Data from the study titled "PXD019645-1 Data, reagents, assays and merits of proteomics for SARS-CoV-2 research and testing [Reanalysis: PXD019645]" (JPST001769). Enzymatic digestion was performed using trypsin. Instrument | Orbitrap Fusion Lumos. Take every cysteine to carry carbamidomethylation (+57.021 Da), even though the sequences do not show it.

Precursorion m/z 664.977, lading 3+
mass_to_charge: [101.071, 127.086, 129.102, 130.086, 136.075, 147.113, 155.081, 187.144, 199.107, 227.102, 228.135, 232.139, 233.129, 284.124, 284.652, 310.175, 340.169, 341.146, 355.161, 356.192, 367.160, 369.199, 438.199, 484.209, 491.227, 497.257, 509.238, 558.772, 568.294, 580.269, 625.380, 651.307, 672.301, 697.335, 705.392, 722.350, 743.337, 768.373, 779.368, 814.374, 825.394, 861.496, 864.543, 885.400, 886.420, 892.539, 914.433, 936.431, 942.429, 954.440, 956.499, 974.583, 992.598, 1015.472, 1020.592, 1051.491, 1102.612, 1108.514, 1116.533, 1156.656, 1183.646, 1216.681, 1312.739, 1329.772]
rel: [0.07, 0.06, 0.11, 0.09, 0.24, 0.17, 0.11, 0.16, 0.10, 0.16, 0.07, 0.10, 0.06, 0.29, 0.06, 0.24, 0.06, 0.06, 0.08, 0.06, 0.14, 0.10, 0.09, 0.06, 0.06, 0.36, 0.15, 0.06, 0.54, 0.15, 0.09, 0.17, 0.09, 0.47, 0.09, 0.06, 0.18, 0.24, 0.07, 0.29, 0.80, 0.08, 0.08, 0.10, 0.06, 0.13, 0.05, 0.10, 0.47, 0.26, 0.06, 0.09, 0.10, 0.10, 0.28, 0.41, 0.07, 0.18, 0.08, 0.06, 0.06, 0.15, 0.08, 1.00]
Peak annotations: 127.086: int PG-CO, 136.075: imm(Y), 155.081: int PG, 199.107: int PE-CO, 227.102: int PE, 232.139: y2, 233.129: a2, 284.124: int PDA, 284.652: y6++, 340.169: y7-H2O++, 341.146: int GPDA, 355.161: int PDAA, 367.160: int PGPD, 369.199: y3, 438.199: int PGPDA, 497.257: y5, 509.238: int PGPDAA, 568.294: y6, 672.301: b7, 697.335: y7, 743.337: b8, 768.373: y8, 814.374: b9, 825.394: y9, 885.400: b10, 914.433: a11, 936.431: y10-H2O, 942.429: b11, 954.440: y10, 1051.491: y11, 1108.514: y12
Top hit: YPGPDAAAAAGPEGAEAGAHGR
Certainty: very strong, 99%
Alternative assignments: -
Bond coverage: 13 of 21; Precursor neutral mass: 1991.909 Da